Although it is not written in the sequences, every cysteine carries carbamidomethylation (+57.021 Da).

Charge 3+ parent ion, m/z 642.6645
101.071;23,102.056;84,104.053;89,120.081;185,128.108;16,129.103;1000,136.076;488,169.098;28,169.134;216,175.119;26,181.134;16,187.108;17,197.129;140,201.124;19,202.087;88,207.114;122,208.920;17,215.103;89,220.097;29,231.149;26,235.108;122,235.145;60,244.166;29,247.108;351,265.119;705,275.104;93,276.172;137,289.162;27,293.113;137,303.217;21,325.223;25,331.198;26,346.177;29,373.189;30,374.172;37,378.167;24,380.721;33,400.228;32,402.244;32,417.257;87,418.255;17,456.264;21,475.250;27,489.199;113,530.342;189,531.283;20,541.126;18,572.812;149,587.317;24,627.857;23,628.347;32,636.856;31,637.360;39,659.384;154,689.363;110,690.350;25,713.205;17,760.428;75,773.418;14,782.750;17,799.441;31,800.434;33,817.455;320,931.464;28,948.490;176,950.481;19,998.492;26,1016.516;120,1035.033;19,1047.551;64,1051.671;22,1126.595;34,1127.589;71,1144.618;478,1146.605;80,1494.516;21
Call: EYVDFKPVMGTELNRK
Match confidence: 0.99
Molecular formula: C86H136N22O26S | Error: -0.0 ppm | Explained intensity: 77% | Species: Neurospora crassa | Precursor neutral mass: 1924.972 Da | Order not shown by the fragments: E1-Y2, V3-F5, R15-K16
Assignments: 102.056 a1 | 104.053 immonium M | 120.081 immonium F | 129.103 y1-H2O | 136.076 immonium Y | 169.134 int. PV-CO | 187.108 int. VD-CO | 197.129 int. PV | 215.103 int. VD | 265.119 a2 | 275.104 b2-H2O | 276.172 int. FK | 293.113 b2 | 303.217 y2 | 325.223 int. KPV | 374.172 b3-H2O | 378.167 int. YVD | 380.721 y6^2 | 400.228 y3-NH3 | 417.257 y3 | 456.264 int. KPVM | 489.199 b4-H2O | 530.342 y4 | 572.812 y10^2 | 627.857 y11-H2O^2 | 628.347 y11-NH3^2 | 636.856 y11^2 | 637.360 y11^2+i | 659.384 y5 | 760.428 y6 | 799.441 y7-H2O | 800.434 y7-NH3 | 817.455 y7 | 931.464 y8-NH3 | 948.490 y8 | 1047.551 y9 | 1126.595 y10-H2O | 1127.589 y10-NH3 | 1144.618 y10

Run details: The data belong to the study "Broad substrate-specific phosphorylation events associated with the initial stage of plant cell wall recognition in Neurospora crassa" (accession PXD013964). Species of origin: Neurospora crassa. Conditions of this sample: strain: FGSC 2489; genotype: wild type; medium: Vogel's salts, pre-grown on 2% sucrose; treatment: cellobiose; dose: 0.5%; time: 2 minute. The digesting enzyme was trypsin. Measurements were performed with Q Exactive as the instrument.